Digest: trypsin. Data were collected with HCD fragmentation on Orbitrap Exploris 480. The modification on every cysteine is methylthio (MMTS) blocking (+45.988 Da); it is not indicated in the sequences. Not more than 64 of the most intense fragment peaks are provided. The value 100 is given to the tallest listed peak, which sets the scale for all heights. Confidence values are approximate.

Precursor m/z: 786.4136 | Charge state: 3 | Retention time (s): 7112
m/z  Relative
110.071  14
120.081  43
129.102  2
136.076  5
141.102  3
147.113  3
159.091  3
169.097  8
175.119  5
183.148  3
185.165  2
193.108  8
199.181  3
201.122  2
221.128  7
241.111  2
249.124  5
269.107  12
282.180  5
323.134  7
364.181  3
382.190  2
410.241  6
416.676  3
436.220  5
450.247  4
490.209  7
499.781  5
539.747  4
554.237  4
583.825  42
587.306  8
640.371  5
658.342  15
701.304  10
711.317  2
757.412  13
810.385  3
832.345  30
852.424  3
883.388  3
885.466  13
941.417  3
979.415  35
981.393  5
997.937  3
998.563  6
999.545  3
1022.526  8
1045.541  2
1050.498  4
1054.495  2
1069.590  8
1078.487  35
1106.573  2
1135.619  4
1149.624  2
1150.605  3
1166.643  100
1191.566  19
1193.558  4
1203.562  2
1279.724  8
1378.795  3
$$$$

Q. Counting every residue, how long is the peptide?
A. A total of 20 residues.

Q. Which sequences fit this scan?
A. HMLGDFMFVIPALQVAHFQR
Chance of being right: 0.90
Other possibilities: none

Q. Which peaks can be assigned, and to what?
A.
| m/z | ion |
|---|---|
| 175.119 | y1 |
| 450.247 | y3 |
| 587.306 | y4 |
| 658.342 | y5 |
| 757.412 | y6 |
| 885.466 | y7 |
| 998.563 | y8 |
| 499.781 | y8++ |
| 1069.590 | y9 |
| 1166.643 | y10 |
| 583.825 | y10++ |
| 1279.724 | y11 |
| 640.371 | y11++ |
| 1378.795 | y12 |
| 269.107 | b2 |
| 382.190 | b3 |
| 554.237 | b5 |
| 701.304 | b6 |
| 832.345 | b7 |
| 416.676 | b7++ |
| 979.415 | b8 |
| 490.209 | b8++ |
| 1078.487 | b9 |
| 539.747 | b9++ |
| 1191.566 | b10 |
| 1149.624 | y10-NH3 |
| 364.181 | b3-H2O |
| 241.111 | a2 |
| 141.102 | int. PA-CO |
| 169.097 | int. PA |
| 282.180 | int. IPA |
| 410.241 | int. PALQ |
| 110.071 | imm(H) |
| 120.081 | imm(F) |

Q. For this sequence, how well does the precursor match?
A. Theory gives m/z 786.4064; the error is then +9.2 ppm.

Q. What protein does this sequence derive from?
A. Pyrethroid hydrolase Ces2a (Ces2a, Q8K3R0), residues 408 to 427; it is shared, with other genes numbering 1.